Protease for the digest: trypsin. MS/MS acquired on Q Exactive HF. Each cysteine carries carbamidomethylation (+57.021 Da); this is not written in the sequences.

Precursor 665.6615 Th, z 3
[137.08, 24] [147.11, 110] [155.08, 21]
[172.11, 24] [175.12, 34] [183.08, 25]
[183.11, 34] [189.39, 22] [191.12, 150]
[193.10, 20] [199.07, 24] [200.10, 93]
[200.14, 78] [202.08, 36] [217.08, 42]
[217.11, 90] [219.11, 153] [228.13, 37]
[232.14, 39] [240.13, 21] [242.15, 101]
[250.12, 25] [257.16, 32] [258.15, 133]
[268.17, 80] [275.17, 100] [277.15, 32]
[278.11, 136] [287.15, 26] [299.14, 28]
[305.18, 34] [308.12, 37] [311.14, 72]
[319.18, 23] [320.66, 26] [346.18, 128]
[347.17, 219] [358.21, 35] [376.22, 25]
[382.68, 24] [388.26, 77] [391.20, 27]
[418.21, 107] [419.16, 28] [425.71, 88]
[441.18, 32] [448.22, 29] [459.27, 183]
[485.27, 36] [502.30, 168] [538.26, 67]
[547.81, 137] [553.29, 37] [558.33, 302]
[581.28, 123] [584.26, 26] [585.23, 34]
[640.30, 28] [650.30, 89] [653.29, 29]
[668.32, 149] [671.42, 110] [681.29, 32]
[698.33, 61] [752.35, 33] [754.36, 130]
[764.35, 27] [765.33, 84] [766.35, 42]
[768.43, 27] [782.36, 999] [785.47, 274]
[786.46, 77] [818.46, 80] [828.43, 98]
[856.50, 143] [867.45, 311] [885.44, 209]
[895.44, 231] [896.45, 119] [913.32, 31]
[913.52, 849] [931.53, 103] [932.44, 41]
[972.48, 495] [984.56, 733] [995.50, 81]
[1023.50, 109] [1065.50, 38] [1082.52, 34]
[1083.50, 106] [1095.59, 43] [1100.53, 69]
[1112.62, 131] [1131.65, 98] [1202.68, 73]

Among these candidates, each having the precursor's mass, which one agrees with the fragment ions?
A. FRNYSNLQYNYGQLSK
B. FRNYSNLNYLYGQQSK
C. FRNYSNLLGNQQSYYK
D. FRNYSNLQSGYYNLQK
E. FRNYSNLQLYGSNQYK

D (FRNYSNLQSGYYNLQK). Matches (b and y ions) = 10 for A, 8 for B, 8 for C, 15 for D and 10 for E.

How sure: 99%
Peak identities: b6 = 782.36, y8 = 972.48, b7 = 895.44, y7 = 885.44, y4 = 502.30, b5 = 668.32, y2-NH3 = 258.15, a6 = 754.36, b4 = 581.28, y1 = 147.11, b8 = 1023.50, b3 = 418.21, y9-NH3 = 1083.50, y2 = 275.17, y6 = 828.43, b5-H2O = 650.30, b6-NH3 = 765.33, a8 = 995.50, y3 = 388.26, y9 = 1100.53, a4 = 553.29, int SGY = 308.12, y4-NH3 = 485.27, y9-H2O = 1082.52, y2-H2O = 257.16, int YYN = 441.18, b7(2+) = 448.22, b6-H2O = 764.35, b2-NH3 = 287.15, b6-H2O(2+) = 382.68
Probable second peptide in the scan: FAQAGANIVLNGR, charge 2, m/z 665.87; its peaks: y1 = 175.12, b2 = 219.11, y2 = 232.14, y3 = 346.18, b3 = 347.17, y4 = 459.27, y5 = 558.33, y6 = 671.42, y7 = 785.47, y8 = 856.50, y9 = 913.52, y10 = 984.56